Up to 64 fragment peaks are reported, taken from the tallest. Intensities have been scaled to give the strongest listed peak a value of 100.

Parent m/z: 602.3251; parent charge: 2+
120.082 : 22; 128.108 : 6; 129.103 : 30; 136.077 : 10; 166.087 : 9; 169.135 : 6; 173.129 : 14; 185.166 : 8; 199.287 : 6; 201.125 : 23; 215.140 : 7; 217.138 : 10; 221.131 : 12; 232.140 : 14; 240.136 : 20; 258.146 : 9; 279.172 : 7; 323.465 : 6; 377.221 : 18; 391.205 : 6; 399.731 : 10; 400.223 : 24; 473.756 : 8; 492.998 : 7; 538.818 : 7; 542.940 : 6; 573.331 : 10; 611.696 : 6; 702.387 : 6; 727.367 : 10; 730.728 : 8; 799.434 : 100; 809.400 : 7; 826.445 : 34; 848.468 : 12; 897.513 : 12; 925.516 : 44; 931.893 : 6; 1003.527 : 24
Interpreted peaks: [(232.140, "y2"), (573.331, "y5"), (702.387, "y6"), (799.434, "y7"), (400.223, "y7²⁺"), (473.756, "y8²⁺"), (1003.527, "y9"), (201.125, "b2"), (258.146, "b3"), (240.136, "b3-H2O"), (173.129, "a2"), (120.082, "F immonium")]
Best hit: VTGFPEILDGR (almost certain, 99%)
Modifications: none
Elemental formula: C54H86N14O17
Calculated monoisotopic mass: 1202.6295 Da
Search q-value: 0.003
Precursor neutral mass: 1202.636 Da
Order not fixed by the main ion series: V1-T2, I7-D9, G10-R11

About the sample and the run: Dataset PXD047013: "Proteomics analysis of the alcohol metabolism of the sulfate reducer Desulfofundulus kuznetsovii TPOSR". This one is from Desulfofundulus sp. TPOSR. Sample conditions: strain: TPOSR (DSM 110707); genome: GCF_011393055.1; material: cells; time: mid-exponential phase. Peptides were produced with trypsin as the protease. MS instrument: Orbitrap Exploris 480 | fragmentation: HCD.